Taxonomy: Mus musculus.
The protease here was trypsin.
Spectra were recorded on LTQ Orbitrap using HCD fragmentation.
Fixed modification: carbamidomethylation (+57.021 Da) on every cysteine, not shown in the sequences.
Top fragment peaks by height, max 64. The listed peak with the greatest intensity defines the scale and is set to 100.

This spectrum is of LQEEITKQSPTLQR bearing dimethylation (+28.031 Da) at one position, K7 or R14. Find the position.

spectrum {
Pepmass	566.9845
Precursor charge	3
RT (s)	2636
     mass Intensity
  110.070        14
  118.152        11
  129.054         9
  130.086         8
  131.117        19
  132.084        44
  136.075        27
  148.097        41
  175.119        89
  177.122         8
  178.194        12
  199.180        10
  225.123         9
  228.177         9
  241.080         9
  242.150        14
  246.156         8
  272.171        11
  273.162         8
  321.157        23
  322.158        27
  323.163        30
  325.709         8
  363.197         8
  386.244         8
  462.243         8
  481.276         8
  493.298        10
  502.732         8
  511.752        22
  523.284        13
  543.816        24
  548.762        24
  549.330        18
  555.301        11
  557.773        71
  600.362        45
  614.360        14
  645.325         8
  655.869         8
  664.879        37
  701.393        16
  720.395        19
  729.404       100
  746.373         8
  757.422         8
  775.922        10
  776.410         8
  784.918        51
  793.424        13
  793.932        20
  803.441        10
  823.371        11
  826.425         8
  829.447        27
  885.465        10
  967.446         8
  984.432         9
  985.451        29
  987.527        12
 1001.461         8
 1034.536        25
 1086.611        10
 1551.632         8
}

The observation of y1 at 175.119, y6 at 701.393 and y7 at 829.447 is consistent with K7 and inconsistent with R14. Localized to K7: LQEEITK(me2)QSPTLQR.

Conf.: highly likely
Assignments: 175.119: y1; 225.123: b2-17; 242.150: b2; 493.298: y8^2+; 543.816: y9^2+; 600.362: y10^2+; 614.360: y5; 655.869: y11-18^2+; 664.879: y11^2+; 701.393: y6; 720.395: y12-18^2+; 729.404: y12^2+; 784.918: y13-17^2+; 793.424: y13^2+; 793.932: y13^2+ iso1; 829.447: y7; 1086.611: y9